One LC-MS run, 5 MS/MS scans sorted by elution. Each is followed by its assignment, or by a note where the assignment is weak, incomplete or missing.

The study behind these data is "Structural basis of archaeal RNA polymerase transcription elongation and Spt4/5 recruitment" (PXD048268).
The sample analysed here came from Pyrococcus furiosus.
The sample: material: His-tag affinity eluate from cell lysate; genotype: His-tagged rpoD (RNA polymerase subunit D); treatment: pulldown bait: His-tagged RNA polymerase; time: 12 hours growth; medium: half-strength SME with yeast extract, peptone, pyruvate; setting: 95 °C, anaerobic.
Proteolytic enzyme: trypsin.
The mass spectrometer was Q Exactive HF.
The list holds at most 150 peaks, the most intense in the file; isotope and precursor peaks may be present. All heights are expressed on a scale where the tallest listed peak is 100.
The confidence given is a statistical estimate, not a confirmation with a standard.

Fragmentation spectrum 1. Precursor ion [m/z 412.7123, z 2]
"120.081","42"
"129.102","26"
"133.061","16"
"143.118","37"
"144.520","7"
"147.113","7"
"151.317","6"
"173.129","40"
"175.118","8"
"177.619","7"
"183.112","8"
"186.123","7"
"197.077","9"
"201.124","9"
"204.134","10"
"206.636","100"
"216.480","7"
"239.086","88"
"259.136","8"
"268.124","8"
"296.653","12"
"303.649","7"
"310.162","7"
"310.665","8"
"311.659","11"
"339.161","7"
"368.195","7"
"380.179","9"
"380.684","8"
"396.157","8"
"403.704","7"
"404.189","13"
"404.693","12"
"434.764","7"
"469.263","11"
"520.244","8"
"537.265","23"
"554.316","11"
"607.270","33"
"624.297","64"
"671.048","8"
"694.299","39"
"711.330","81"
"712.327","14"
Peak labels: no ion series assigned
Match: unassigned

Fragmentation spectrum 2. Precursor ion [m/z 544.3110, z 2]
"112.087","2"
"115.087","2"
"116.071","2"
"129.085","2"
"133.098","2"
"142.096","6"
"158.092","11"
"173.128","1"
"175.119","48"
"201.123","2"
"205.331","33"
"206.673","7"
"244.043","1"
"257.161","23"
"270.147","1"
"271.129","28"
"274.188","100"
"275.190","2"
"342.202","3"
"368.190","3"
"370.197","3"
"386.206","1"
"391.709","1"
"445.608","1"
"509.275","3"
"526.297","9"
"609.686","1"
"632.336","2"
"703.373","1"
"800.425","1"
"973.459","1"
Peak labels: no ion series assigned
Match: no confident match

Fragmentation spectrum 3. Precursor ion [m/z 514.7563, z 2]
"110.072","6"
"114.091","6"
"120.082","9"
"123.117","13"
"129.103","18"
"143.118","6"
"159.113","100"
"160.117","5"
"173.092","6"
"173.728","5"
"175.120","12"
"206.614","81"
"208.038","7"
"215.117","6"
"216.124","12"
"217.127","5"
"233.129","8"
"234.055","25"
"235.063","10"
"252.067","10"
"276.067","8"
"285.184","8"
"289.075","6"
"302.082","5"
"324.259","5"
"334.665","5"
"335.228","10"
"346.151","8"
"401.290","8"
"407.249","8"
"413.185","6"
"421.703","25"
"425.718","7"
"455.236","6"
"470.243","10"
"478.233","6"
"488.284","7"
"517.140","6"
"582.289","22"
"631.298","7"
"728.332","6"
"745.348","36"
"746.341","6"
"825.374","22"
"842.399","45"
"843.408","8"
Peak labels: no ion series assigned
Match: none found

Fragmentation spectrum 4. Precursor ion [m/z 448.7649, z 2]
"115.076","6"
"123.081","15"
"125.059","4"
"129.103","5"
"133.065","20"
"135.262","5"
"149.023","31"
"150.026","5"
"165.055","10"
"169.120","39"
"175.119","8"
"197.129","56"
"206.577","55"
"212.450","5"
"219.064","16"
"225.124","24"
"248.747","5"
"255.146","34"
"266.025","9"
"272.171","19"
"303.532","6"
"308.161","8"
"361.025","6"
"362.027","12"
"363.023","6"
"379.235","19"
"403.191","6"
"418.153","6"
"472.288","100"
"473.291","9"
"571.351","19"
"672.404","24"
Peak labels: no ion series assigned
Match: no reliable match

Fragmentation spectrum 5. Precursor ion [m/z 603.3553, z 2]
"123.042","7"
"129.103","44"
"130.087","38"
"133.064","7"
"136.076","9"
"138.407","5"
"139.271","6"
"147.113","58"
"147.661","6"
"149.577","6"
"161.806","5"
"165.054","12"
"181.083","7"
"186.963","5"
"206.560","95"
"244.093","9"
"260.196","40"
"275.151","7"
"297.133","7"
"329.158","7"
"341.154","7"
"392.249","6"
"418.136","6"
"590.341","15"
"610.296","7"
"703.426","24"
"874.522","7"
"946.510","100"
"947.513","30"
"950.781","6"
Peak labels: no ion series assigned
Match: none found